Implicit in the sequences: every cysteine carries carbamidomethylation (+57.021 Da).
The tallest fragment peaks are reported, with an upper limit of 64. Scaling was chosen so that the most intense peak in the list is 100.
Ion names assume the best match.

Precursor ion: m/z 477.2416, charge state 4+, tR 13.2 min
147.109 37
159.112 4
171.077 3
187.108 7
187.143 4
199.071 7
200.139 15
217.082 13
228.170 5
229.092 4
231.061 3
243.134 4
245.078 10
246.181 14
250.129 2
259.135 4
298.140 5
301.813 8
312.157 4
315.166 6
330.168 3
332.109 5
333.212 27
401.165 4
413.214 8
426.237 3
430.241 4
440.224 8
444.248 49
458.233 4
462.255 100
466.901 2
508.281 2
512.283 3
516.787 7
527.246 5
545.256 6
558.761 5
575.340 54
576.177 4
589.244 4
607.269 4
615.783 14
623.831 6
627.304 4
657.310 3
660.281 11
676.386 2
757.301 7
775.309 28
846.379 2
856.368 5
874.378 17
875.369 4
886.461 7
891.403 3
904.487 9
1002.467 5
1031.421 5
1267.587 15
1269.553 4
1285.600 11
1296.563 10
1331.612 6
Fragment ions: {"int SV-CO": 159.112, "int SV": 187.108, "int TD-H2O": 199.071, "b2+": 200.139, "int TD": 217.082, "y2-H2O+": 228.170, "int NN": 229.092, "int DD": 231.061, "int IE": 243.134, "int DE": 245.078, "y2+": 246.181, "b3-NH3+": 298.140, "int IES-H2O": 312.157, "b3+": 315.166, "int IES": 330.168, "int TDD": 332.109, "y3+": 333.212, "y4-H2O+": 444.248, "int KNNT": 458.233, "y4+": 462.255, "y9++": 516.787, "b5-H2O+": 527.246, "b5+": 545.256, "b10++": 558.761, "y5+": 575.340, "b11-NH3++": 607.269, "b11++": 615.783, "y11++": 623.831, "b6+": 660.281, "y6+": 676.386, "b7-H2O+": 757.301, "b7+": 775.309, "a8+": 846.379, "b8-H2O+": 856.368, "b8+": 874.378, "y8-H2O+": 886.461, "b9+": 1002.467, "b12+": 1331.612}
First choice: AKDETDDVKNNTIESVK
Conf.: near certain
Alternative assignments: none in contention
Chemical formula: C78H132N22O33
Precursor error: +2.4 ppm
Intensity explained: 74%
Bonds covered: 13 of 16
From protein: BTB domain-containing protein (SMACR_07310, A0A8S8ZHR1)
Species: Sordaria macrospora

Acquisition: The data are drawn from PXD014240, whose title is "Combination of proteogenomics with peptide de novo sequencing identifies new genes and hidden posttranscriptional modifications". Sample origin: Sordaria macrospora. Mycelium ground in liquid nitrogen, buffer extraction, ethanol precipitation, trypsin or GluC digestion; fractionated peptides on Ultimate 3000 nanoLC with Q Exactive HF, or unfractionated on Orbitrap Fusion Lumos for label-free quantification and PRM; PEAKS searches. Sample conditions: strain: R19027 (wild type); genotype: wild type; genome: PRJNA391581; material: mycelium; time: 7 days; medium: BMM liquid medium; method: trypsin digestion, pH 8. Enzymatic digestion was performed using trypsin.